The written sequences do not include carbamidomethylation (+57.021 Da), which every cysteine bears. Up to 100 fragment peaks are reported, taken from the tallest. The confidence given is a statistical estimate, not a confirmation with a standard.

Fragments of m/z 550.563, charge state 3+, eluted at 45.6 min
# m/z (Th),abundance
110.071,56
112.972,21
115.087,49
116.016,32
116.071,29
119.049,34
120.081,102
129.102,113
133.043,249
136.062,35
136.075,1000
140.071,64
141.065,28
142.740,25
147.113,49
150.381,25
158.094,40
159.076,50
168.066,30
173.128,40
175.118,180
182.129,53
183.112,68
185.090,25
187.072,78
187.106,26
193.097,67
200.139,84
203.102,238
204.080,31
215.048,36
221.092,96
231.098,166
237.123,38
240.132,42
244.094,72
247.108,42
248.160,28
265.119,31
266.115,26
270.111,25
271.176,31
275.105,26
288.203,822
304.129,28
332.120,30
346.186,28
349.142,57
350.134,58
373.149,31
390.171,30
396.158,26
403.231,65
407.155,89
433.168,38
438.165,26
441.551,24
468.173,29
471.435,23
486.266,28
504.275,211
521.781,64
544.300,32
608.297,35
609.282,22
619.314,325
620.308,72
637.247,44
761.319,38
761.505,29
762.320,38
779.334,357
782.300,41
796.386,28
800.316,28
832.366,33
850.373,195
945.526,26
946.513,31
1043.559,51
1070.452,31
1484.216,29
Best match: TEYGEGYACDTDLR
Match confidence: very high, 99%
Molecular formula: C68H100N18O28S
Calculated mass: 1648.6675 Da
Backbone bonds with an ion: 9 of 13
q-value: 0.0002
Precursor neutral mass: 1648.667 Da
Specificity: one end was not made by the enzyme
Order taken from the database: T1-E2, Y3-E5, C9-D10
Peaks accounted for: {"133.043": "imm. C(cam)", "136.075": "imm. Y", "158.094": "y1-NH3", "159.076": "int(GE-CO)", "175.118": "y1", "187.072": "int(GE)", "193.097": "int(YG-CO)", "203.102": "a2", "221.092": "int(YG)", "231.098": "b2", "244.094": "int(GEG)", "271.176": "y2-NH3", "288.203": "y2", "350.134": "int(EYG)", "390.171": "y6 2+", "403.231": "y3", "407.155": "int(YGEG)", "433.168": "b4-H2O", "486.266": "y4-H2O", "504.275": "y4", "637.247": "b6", "761.319": "y6-H2O", "779.334": "y6", "782.300": "b7-H2O", "800.316": "b7", "832.366": "y7-H2O", "850.373": "y7", "1070.452": "y9"}

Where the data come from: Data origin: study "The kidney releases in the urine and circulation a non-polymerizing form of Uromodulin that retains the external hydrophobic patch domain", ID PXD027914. Source organism: Homo sapiens. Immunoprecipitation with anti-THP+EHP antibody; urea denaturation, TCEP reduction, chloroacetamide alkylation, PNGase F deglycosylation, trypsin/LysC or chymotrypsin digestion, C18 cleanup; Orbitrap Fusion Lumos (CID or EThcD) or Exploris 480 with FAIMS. Recorded for this sample: material: urine; method: Orbitrap Exploris 480, FAIMS 3 compensation voltages, 180 min gradient. Proteolytic enzyme: trypsin. Fragmented by HCD.